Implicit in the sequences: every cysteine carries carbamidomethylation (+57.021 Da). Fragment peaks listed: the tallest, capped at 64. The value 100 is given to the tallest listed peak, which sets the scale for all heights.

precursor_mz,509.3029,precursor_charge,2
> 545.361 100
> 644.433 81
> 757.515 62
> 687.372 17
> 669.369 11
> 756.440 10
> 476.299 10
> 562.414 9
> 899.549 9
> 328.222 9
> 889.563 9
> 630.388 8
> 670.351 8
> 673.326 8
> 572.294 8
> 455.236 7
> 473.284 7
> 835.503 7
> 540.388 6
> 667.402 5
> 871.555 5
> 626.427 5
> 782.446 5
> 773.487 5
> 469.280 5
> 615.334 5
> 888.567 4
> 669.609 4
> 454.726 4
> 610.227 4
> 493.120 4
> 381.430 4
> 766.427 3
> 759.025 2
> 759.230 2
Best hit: EMLVK[hydroxyisobutyryl]LAK
How sure: high, 90%
Chemical formula: C46H84N10O13S
Precursor mass error: -2.7 ppm
Explained intensity: 66%
Cleavages seen: 4 of 7
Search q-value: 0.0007
Protein match: Ribosome-recycling factor, mitochondrial (Mrrf, Q9D6S7)
Protein positions: 191-198
Residues the ladder does not order: E1-M2, L6-K8
Peak identities:
ion	m/z
y4+	545.361
y5+	644.433
y6+	757.515
b5+	687.372
b4-H2O+	455.236
b5-H2O+	669.369
b5-NH3+	670.351
b6-H2O+	782.446
internal-K[hydroxyisobutyryl]L	328.222

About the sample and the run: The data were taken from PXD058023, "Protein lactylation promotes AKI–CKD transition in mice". Biological source: Mus musculus. The sample: material: kidney. Peptides were generated by digestion with trypsin. These spectra were measured on timsTOF Pro. Note that fragments of known charge are reported as if singly charged.